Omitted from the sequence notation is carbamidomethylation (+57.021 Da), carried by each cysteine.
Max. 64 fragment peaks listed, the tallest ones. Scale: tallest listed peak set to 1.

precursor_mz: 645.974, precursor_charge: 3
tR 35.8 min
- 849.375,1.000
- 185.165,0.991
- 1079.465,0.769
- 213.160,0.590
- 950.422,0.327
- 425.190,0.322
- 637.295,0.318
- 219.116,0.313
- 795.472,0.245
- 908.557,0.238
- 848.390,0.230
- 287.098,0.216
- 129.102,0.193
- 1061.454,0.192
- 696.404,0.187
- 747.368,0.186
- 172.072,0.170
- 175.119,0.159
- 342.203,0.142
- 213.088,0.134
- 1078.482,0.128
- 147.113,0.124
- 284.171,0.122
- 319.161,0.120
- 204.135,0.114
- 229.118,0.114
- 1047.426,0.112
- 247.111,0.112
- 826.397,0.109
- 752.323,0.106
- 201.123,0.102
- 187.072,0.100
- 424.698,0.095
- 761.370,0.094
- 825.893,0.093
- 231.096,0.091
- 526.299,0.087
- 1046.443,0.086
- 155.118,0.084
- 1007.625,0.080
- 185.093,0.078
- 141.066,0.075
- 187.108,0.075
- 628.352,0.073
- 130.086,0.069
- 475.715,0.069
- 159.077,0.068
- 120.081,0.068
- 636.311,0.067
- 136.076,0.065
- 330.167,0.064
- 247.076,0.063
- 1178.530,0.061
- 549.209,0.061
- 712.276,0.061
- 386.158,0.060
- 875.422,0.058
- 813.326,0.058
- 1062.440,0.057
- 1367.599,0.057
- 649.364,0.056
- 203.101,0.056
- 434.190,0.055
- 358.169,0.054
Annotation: {"147.11": "y1 +K", "284.17": "y2 +H", "761.37": "y12^2", "825.89": "y13^2 +E", "875.42": "y14^2 +V", "187.07": "b2 +AD", "129.10": "y1-H2O", "130.09": "y1-NH3", "159.08": "a2", "120.08": "immonium F", "136.08": "immonium Y", "826.40": "y13^2+i"}
Possible sequences: {"ADVEEIEYRN(+0.98)GEFVHK": "moderate"}
Measured neutral mass: 1934.900 Da

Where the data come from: The sample: organism: Metallosphaera javensis; material: whole cells; treatment: none (host monoculture). Proteins were digested with trypsin. The instrument was Orbitrap Exploris 480, and the fragmentation method was HCD.